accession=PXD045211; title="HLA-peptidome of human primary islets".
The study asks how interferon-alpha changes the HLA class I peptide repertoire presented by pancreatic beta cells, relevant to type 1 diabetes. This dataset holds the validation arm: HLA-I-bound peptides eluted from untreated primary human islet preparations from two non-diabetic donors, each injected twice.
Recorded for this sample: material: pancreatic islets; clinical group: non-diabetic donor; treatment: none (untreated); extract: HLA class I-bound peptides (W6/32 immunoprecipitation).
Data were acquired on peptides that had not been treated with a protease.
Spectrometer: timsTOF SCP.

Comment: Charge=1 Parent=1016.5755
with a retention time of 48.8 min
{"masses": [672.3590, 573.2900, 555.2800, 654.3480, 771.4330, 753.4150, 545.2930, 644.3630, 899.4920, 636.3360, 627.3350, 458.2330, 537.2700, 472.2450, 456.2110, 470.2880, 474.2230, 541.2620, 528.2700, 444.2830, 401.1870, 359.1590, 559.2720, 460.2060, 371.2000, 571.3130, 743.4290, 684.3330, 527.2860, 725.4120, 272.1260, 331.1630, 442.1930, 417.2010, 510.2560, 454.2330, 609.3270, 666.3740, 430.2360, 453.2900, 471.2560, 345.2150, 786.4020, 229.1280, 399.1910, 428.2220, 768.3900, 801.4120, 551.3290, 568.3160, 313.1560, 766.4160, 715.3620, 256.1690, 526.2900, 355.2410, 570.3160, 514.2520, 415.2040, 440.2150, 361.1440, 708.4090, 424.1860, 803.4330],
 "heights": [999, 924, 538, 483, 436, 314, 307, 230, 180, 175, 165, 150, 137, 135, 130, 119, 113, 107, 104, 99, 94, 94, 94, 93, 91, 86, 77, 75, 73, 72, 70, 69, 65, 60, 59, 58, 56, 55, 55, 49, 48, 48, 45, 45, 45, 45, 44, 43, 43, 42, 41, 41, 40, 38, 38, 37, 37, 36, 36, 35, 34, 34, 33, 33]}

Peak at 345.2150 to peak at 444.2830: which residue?
The gap comes to 99.0680. The residue that fits is valine (V), residue mass 99.0684.

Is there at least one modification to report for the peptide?
Modifications to report: none.

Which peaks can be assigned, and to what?
345.2150: y3, 444.2830: y4, 417.2010: b4, 474.2230: b5, 573.2900: b6, 672.3590: b7, 771.4330: b8, 899.4920: b9, 456.2110: b5-H2O, 555.2800: b6-H2O, 654.3480: b7-H2O, 753.4150: b8-H2O, 545.2930: a6, 644.3630: a7, 743.4290: a8, 256.1690: GVV internal, 272.1260: DGV internal, 355.2410: GVVV internal, 359.1590: SDGV internal, 371.2000: DGVV internal

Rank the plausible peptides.
TLSDGVVVQV 0.99

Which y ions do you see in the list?
y3 and y4.